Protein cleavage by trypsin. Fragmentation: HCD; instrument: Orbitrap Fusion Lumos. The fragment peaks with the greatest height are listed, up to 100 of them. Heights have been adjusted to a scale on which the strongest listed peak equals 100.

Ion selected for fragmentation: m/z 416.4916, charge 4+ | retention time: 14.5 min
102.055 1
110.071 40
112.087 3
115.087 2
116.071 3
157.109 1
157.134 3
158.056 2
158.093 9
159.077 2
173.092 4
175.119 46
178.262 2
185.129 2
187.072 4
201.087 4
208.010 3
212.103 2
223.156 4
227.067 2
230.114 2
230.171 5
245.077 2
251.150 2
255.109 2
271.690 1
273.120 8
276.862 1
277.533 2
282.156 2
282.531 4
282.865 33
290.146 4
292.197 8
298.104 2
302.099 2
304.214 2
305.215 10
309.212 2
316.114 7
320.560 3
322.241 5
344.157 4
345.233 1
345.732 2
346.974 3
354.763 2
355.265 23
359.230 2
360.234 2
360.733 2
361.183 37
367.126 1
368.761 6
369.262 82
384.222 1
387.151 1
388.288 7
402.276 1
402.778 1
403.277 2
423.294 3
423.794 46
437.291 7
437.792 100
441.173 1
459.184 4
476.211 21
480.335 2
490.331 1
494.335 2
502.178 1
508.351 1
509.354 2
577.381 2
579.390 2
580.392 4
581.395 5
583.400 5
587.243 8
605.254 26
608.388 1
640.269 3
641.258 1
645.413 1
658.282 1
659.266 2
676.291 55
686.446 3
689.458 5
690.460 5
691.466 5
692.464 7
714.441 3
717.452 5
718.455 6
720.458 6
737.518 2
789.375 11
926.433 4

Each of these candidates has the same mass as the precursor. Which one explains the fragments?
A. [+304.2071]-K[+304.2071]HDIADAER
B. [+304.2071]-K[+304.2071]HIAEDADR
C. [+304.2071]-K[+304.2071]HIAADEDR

B, i.e. [+304.2071]-K[+304.2071]HIAEDADR. b and y ions that find a matching peak: 7 for A, 13 for B and 11 for C.

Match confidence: secure, 99%
Peak identities:
437.792: b2++
369.262: b1++
676.291: y6
175.119: y1
110.071: imm(H)
361.183: y3
605.254: y5
476.211: y4
789.375: y7
305.215: intact tag
158.093: y1-NH3
292.197: b2+++
273.120: y2-NH3
587.243: y5-H2O
316.114: internal AED
290.146: y2
223.156: internal HI-CO
344.157: y3-NH3
926.433: y8
173.092: internal AE-CO
459.184: y4-NH3
187.072: internal DA
201.087: internal AE
157.134: internal IA-CO
112.087: imm(R-NH3)
185.129: internal IA
245.077: internal ED
302.099: internal DAD
159.077: internal DA-CO
659.266: y6-NH3
737.518: b1
298.104: internal AED-H2O
494.335: b3++
251.150: internal HI
227.067: internal ED-H2O
102.055: imm(E)
387.151: internal AEDA
658.282: y6-H2O
157.109: y1-H2O